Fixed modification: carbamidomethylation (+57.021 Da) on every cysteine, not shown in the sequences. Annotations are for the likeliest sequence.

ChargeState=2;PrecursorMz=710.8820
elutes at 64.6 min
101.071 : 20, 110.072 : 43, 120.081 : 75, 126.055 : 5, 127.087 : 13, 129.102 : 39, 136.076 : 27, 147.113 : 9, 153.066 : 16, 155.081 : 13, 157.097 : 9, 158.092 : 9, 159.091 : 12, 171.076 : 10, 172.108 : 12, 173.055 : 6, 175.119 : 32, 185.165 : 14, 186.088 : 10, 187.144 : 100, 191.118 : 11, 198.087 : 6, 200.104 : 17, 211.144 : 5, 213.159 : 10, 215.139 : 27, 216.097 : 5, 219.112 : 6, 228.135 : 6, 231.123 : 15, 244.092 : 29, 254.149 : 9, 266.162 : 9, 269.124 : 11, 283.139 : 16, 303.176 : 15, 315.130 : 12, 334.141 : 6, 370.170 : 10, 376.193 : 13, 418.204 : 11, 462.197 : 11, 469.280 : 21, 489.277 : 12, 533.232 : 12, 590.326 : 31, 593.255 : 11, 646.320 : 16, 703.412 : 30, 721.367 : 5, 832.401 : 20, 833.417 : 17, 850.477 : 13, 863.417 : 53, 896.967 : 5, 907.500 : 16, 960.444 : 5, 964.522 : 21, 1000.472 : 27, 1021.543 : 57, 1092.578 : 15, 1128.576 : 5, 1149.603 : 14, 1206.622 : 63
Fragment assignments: a2 (187.144), immonium F (120.081), y13 (1206.622), y10 (1021.543), y1 (175.119), y5 (590.326), y6 (703.412), b2 (215.139), y9 (964.522), y8 (907.500), y11 (1092.578), y12 (1149.603), y7 (850.477), y3 (376.193), y4 (489.277), GGA internal (186.088), y1-NH3 (158.092), b3-H2O (254.149), IN internal (228.135)
Hits:
1) TLGGAGGGFLTINSR, 0.99
Molecular formula: C61H101N19O20; Error: +1.7 ppm; Backbone bonds with an ion: 12 of 14; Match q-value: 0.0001; From protein: F5/8 type C domain-containing protein (DPMN_003957, A0A9D4MPW6); Residues: 4221-4235; Order taken from the database: T1-L2, N13-S14

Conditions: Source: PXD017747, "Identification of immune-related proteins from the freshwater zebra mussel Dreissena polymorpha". The sample originates from Dreissena polymorpha. Protease used: trypsin. The mass spectrometer was Q Exactive HF.